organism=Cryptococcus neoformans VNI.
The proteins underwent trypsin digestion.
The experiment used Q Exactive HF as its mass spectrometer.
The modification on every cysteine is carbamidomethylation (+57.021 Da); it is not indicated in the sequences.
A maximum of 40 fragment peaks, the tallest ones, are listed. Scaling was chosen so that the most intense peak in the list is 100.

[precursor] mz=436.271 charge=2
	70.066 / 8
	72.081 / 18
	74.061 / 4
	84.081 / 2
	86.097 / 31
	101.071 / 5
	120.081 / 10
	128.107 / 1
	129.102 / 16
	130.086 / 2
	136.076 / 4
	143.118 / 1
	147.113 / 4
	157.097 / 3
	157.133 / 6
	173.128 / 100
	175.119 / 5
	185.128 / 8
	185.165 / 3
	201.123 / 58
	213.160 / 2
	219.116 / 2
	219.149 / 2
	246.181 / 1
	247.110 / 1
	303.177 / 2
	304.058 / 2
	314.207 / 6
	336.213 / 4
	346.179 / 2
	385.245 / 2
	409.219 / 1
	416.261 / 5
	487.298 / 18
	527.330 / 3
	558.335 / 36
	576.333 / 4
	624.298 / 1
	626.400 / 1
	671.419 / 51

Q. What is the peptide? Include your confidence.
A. TVIAALQR
Estimated probability: 0.99
Next best: none

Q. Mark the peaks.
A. 175.119 is y(1), 303.177 is y(2), 416.261 is y(3), 487.298 is y(4), 558.335 is y(5), 671.419 is y(6), 336.213 is y(6)^2, 201.123 is b(2), 314.207 is b(3), 385.245 is b(4), 74.061 is a(1), 173.128 is a(2), 157.133 is int IA-CO, 185.128 is int IA, 185.165 is int VI-CO, 213.160 is int VI, 72.081 is immonium V, 86.097 is immonium L/I, 101.071 is immonium Q

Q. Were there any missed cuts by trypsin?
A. There are none.

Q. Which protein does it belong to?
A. Plasma membrane ATPase (CNAG_06400, J9VWK6), residues 914 to 921.

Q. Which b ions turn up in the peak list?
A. b2, b3 and b4.